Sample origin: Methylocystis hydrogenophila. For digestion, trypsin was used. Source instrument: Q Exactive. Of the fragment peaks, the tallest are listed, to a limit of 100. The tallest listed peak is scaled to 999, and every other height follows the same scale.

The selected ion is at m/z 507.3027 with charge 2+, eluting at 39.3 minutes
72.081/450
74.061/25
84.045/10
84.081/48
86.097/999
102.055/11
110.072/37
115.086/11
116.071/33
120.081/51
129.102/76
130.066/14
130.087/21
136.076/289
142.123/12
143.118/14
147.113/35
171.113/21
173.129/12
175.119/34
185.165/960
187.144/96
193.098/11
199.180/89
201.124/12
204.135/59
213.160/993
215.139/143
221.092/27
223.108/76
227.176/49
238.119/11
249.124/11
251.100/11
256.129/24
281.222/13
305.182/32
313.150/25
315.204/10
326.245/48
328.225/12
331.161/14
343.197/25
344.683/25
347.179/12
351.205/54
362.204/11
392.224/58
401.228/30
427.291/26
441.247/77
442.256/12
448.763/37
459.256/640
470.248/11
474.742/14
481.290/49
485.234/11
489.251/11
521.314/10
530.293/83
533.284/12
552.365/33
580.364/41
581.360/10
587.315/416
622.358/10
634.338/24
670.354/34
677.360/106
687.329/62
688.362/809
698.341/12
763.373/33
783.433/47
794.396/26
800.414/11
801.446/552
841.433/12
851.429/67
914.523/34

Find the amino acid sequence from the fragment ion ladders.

The precursor ion at m/z 507.3027 carries charge 2+, so its neutral mass is 1012.591 Da.

With water plus a proton (19.018) as the starting point, the y ladder from the C-terminus reads:
y1 147.113: +128.095 = K
y2 204.135: +57.022 = G
y3 305.182: +101.047 = T
y4 362.204: +57.022 = G
y5 459.256: +97.052 = P
y6 530.293: +71.037 = A
y7 587.315: +57.022 = G
y8 688.362: +101.047 = T
y9 801.446: +113.084 = L/I
y10 914.523: +113.077 = L/I
Spacing between the final y ion and MH+: 99.08 = V

For the b series, read from the N-terminus and start from a proton (1.007):
b2 213.160: +212.153 = perhaps L/I + V (order unknown)
b3 326.245: +113.085 = L/I
b4 427.291: +101.046 = T

The peptide VLITGAPGTGK is the match, with a theoretical mass of 1012.592 Da. Caveat: nothing in these steps tells L from I.

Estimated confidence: firm, 99%
What each peak is:
imm. L/I	86.097
b2+	213.160
a2+	185.165
y8+	688.362
y5+	459.256
y9+	801.446
imm. V	72.081
y7+	587.315
internal IT	215.139
internal IT-CO	187.144
internal LI-CO	199.180
y6+	530.293
y5-H2O+	441.247
y1-H2O+	129.102
y2+	204.135
y9-H2O++	392.224
internal LI	227.176
imm. K-NH3	84.081
b3+	326.245
y9-H2O+	783.433
y10-H2O++	448.763
y1+	147.113
y8-H2O+	670.354
y10+	914.523
y3+	305.182
y9++	401.228
b4+	427.291
internal PGTG	313.150
y8++	344.683
internal ITGA	343.197
imm. T	74.061
internal PGT	256.129
y1-NH3+	130.087
internal LIT	328.225
internal PGT-H2O	238.119
y4+	362.204